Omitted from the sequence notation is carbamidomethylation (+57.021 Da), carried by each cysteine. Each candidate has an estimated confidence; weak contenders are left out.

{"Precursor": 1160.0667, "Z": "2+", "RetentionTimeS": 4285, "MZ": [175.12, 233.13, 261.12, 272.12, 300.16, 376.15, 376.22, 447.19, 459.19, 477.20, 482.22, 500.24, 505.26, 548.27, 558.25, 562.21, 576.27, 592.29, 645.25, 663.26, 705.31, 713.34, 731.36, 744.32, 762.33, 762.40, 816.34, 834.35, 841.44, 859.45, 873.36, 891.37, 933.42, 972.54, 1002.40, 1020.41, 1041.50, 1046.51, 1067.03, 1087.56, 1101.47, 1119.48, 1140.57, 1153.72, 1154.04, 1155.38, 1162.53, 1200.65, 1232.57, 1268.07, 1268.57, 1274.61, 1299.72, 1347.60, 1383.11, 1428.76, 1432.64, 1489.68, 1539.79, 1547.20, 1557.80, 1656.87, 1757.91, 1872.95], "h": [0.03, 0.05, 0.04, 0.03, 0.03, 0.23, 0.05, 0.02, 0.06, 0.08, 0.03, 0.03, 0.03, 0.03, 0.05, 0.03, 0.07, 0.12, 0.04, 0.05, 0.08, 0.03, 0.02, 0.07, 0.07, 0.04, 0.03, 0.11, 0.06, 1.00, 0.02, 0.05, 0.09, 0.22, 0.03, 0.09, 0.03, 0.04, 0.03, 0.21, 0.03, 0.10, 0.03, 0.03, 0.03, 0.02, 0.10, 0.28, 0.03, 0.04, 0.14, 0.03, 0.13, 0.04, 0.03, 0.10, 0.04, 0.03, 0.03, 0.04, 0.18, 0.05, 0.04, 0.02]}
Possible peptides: {"N(deam)APYDTVEEVLDIPGLSETQK": "99%"}
Formula: C101H159N23O39
Share of listed intensity explained: 76%
Source protein: Photosystem II extrinsic protein U (psbU, Q55332)
Protein positions: 80-100
Protein's organism: Synechocystis sp.
Fragment annotation:
y8 859.45
y11 1200.65
internal-PYD 376.15
y9 972.54
y10 1087.56
y14 1557.80
y12 1299.72
y5 592.29
y13 1428.76
b10 1119.48
b9 1020.41
internal-PYDT 477.20
internal-PYDTVE 705.31
b7-H2O 744.32
b7 762.33
internal-PYDTV 576.27
y8-H2O 841.44
y3 376.22
y15 1656.87
internal-PY-CO 233.13
b6 663.26
b8 891.37
b12 1347.60
b6-H2O 645.25
y7 762.40
internal-PY 261.12
y16 1757.91
b11 1232.57
b9-H2O 1002.40
b5 562.21
y4 505.26
y14-H2O 1539.79
b10-H2O 1101.47
y19^2 1067.03
b8-H2O 873.36
y17 1872.95
b4 447.19

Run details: The sample under study is from Synechocystis sp. PCC 6803 substr. GT-I. Recorded for this sample: strain: PCC 6803 substrain GT-I; material: cells; medium: BG-11; setting: turbidostat photobioreactor, artificial day-night light regime, 7% CO2. The protease here was trypsin. Fragmentation: HCD; instrument: Q Exactive HF.